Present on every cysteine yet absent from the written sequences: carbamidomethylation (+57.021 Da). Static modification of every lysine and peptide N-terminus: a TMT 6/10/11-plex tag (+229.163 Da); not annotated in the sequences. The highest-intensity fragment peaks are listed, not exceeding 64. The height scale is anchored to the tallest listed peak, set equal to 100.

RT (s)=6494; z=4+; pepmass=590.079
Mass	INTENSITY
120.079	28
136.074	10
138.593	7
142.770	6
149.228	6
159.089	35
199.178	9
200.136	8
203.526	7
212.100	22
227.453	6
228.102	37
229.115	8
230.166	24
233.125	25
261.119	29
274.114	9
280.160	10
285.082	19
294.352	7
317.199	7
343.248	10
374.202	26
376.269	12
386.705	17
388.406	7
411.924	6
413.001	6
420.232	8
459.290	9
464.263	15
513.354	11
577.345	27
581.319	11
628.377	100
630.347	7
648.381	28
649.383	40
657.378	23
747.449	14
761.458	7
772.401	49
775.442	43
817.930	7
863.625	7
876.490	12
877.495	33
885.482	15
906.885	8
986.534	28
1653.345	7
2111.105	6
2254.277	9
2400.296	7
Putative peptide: LGLDFPNLPYLIDGSHK (confident)
Mods: only the fixed ones
Calculated monoisotopic mass: 2356.3197 Da
Bonds covered: 11 of 16
Precursor neutral mass: 2356.287 Da
Fragment assignments: 376.269 [y1]; 657.378 [y4]; 772.401 [y5]; 386.705 [y5^2]; 885.482 [y6]; 581.319 [y8^2]; 420.232 [y9^3]; 343.248 [b1]; 513.354 [b3]; 628.377 [b4]; 775.442 [b5]; 986.534 [b7]; 747.449 [a5]; 374.202 [int LPY]; 120.079 [imm. F]; 136.074 [imm. Y]; 230.166 [cleaved tag]

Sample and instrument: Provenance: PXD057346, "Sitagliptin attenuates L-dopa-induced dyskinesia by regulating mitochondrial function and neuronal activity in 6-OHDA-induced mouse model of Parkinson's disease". The sample under study is from Mus musculus. Sample conditions: run type: fraction series; material: striatum; mixed conditions: vehicle + L-dopa and sitagliptin + L-dopa; fraction: fraction 09. Digestion enzyme: trypsin. How were the spectra acquired? On Orbitrap Exploris 240, using HCD.